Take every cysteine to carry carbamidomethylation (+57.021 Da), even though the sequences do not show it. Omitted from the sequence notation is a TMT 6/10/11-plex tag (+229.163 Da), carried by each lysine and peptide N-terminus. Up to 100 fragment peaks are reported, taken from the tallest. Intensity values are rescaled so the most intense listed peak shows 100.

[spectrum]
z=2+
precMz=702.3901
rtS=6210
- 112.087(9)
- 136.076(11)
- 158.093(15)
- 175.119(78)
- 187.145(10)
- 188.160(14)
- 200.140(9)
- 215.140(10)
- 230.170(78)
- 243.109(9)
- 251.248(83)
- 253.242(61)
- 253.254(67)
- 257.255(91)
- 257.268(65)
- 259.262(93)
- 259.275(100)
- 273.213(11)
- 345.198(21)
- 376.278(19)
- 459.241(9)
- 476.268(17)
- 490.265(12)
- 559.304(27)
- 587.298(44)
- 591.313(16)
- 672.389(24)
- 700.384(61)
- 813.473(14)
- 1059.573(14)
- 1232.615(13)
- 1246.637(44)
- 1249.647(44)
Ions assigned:
- 112.087: imm. R-NH3
- 158.093: y1-NH3
- 175.119: y1
- 230.170: whole tag
- 345.198: b1
- 459.241: b2
- 490.265: y4
- 559.304: a3
- 587.298: b3
- 591.313: y5
- 672.389: a4
- 700.384: b4
- 813.473: b5
- 1059.573: y9
Possible sequences:
#1 DNQLITISN[Deamidated]R | 98%
Mods: deamidation on N9
Monoisotopic mass: 1402.7619 Da
Error: +2.7 ppm
Share of listed intensity explained: 35%
Bond coverage: 7 of 9
Order not shown by the fragments: I7-N9

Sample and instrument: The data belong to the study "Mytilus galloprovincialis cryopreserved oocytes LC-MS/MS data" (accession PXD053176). The sample is from Mytilus galloprovincialis. Sample details: material: oocytes; multiplexed conditions: seawater control, DMSO 1.5 M, ethylene glycol 1.5 M, each cryoprotectant with flash freezing or monitored slow freezing; fraction: 2. The protease here was trypsin. Analysis was carried out on LTQ Orbitrap Elite.